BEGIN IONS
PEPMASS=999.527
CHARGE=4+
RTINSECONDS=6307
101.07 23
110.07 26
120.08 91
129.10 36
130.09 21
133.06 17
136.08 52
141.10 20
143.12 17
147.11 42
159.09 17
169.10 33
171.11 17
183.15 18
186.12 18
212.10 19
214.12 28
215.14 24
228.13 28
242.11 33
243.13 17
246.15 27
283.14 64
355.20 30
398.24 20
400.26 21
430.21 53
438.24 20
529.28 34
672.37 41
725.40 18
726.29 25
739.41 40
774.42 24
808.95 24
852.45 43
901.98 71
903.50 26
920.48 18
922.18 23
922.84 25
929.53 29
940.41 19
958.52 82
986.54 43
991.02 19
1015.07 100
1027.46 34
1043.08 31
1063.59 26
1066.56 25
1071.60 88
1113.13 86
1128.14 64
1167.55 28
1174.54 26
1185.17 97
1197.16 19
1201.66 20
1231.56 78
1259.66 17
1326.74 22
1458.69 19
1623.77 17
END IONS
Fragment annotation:
- y1, 147.11
- y9, 1027.46
- y11, 1231.56
- b2, 242.11
- b3, 355.20
- b13^2, 808.95
- b15^2, 929.53
- b16^2, 986.54
- b17^2, 1043.08
- b18^2, 1071.60
- b19^2, 1128.14
- b20^2, 1185.17
- b24^3, 922.18
- y1-H2O, 129.10
- y1-NH3, 130.09
- y11-CH4SO, 1167.55
- a2, 214.12
- internal NPA, 283.14
- internal NLGI, 398.24
- immonium Q, 101.07
- immonium H, 110.07
- immonium F, 120.08
Ranking:
1. (ac)-AQILPIRFQEHLQLQNLGINPANIGFSTLTM(ox)ESDK | highly likely, 90%
Cleavages seen: 12 of 34
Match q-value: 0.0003
Precursor neutral mass: 3994.079 Da

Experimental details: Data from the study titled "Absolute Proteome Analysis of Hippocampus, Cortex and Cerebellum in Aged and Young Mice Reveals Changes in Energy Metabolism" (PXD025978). This one is from Mus musculus. Conditions of this sample: strain: C57BL/10J; extract: SDS lysate, MED FASP LysC and trypsin digest. Cleaved with trypsin. Acquired on Q Exactive HF with HCD.